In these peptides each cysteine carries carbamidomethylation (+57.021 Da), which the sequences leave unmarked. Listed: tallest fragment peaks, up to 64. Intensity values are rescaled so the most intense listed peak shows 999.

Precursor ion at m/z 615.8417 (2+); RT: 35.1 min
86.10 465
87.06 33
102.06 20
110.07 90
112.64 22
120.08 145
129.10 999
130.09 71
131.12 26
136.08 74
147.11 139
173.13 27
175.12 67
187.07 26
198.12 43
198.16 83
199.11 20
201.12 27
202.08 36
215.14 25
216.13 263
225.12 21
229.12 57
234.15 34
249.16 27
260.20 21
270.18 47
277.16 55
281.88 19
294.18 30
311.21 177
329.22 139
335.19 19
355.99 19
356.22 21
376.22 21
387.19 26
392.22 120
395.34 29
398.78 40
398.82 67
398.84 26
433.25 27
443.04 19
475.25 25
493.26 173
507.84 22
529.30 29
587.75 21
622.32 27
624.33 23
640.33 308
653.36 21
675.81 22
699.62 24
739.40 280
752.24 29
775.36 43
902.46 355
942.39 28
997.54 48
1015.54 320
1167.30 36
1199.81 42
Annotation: 129.10 y1-H2O | 86.10 immonium L/I | 902.46 y8 | 1015.54 y9 | 640.33 y6 | 739.40 y7 | 216.13 b2 | 311.21 b3-H2O | 493.26 y5 | 120.08 immonium F | 147.11 y1 | 329.22 b3 | 392.22 y4 | 136.08 immonium Y | 130.09 y1-NH3 | 277.16 internal LY | 997.54 b9 | 198.12 b2-H2O | 234.15 y2 | 249.16 internal LY-CO | 622.32 y6-H2O | 475.25 b4-NH3 | 376.22 internal LYV | 199.11 b2-NH3 | 335.19 y3
Suggested sequence: SKLYVFTGTSK, probability 0.99
Modifications: none | Molecular formula: C57H91N13O17 | Monoisotopic mass: 1229.6656 Da | Error: +2.6 ppm | Bond coverage: 9 of 10 | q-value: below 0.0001 | Precursor neutral mass: 1229.669 Da | Order not fixed by the main ion series: S1-K2

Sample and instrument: The sample was taken from Schistosoma mansoni. Conditions of this sample: material: esophageal fragment; time: adult, 45 days after mouse infection. Proteolytic enzyme: trypsin.